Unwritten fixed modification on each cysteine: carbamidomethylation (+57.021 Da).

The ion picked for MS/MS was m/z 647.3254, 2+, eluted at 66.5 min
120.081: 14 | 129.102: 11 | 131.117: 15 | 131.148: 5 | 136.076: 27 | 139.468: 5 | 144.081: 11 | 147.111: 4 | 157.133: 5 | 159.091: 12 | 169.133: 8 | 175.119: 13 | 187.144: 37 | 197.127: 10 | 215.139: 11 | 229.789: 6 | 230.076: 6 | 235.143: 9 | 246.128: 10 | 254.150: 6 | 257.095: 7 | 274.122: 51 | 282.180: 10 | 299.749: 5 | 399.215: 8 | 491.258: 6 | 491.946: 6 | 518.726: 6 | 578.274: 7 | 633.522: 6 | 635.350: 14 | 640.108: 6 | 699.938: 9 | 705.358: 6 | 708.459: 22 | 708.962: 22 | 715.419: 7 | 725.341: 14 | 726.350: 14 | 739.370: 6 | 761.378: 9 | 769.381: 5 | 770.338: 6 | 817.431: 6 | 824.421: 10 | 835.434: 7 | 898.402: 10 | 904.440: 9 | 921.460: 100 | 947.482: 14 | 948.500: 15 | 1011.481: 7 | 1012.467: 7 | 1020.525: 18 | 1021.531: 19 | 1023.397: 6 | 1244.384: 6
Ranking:
#1 LCVPVFANMSR (0.99)
Modifications: only the fixed ones | Elemental formula: C56H92N16O15S2 | Theoretical neutral mass: 1292.6369 Da | Mass error: -0.5 ppm | Share of listed intensity explained: 37% | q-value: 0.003 | Residues whose order the peaks leave open: L1-C2, A7-S10
Assignments: 921.460 = y8 | 274.122 = b2 | 1021.531 = y9 isotope | 1020.525 = y9 | 725.341 = y6 | 120.081 = imm. F | 175.119 = y1 | 824.421 = y7 | 246.128 = a2 | 904.440 = y8-NH3 | 578.274 = y5

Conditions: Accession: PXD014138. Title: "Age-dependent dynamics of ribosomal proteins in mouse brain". The sample under study is from Mus musculus. Conditions of this sample: strain: CD-1 IGS. The digest was prepared with trypsin. Data acquired on Orbitrap Fusion.